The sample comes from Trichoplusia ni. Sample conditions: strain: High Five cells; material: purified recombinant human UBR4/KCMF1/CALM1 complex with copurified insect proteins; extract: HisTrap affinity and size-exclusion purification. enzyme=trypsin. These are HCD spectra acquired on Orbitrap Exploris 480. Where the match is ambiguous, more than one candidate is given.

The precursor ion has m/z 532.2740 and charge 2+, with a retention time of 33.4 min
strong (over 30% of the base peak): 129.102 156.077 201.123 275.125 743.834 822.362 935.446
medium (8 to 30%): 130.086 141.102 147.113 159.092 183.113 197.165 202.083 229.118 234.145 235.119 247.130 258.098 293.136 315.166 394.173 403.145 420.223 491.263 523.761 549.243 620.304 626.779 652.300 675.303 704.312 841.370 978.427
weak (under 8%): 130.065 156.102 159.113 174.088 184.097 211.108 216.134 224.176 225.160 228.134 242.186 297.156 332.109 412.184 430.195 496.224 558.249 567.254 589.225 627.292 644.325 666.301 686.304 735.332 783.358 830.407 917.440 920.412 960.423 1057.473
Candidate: KLSDEAWSK, near certain
Precursor error: -1.1 ppm; Cleavages seen: 8 of 8; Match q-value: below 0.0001; Measured neutral mass: 1062.533 Da; Order not shown by the fragments: none
Ion assignments: 129.102 -> y1-H2O+, 130.086 -> y1-NH3+, 147.113 -> y1+, 159.092 -> imm(W), 216.134 -> y2-H2O+, 224.176 -> b2-H2O+, 225.160 -> b2-NH3+, 234.145 -> y2+, 242.186 -> b2+, 332.109 -> int(SDE), 403.145 -> int(SDEA), 420.223 -> y3+, 491.263 -> y4+, 523.761 -> parent-NH3++, 620.304 -> y5+, 644.325 -> b6+, 735.332 -> y6+, 822.362 -> y7+, 830.407 -> b7+, 917.440 -> b8+, 935.446 -> y8+